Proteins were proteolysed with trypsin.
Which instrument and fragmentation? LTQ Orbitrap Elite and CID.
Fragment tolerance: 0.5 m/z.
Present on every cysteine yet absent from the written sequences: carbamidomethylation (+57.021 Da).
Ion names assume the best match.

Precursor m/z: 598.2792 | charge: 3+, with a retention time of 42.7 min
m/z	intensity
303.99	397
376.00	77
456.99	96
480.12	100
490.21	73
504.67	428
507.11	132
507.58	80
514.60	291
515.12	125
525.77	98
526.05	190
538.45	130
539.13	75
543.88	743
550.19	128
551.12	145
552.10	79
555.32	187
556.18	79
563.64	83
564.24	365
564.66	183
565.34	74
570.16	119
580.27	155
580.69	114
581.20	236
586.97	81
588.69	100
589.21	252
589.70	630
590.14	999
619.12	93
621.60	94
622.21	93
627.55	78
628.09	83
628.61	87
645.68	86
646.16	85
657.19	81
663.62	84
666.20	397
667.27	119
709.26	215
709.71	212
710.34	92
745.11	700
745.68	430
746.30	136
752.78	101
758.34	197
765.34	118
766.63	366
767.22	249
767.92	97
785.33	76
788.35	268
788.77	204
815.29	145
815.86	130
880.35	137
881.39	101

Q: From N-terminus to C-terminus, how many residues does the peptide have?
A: It contains 16 residues.

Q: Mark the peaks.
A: 480.12 (y4) | 551.12 (y5) | 666.20 (y6) | 765.34 (y7) | 880.35 (y8) | 504.67 (y9(2+)) | 570.16 (b5) | 785.33 (b7) | 564.24 (b10(2+)) | 657.19 (b6 or b12(2+)) | 667.27 (y6 13C)

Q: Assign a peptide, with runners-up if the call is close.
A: VHM[+15.9949]SVSQQDVDASFAR
Certainty: 0.99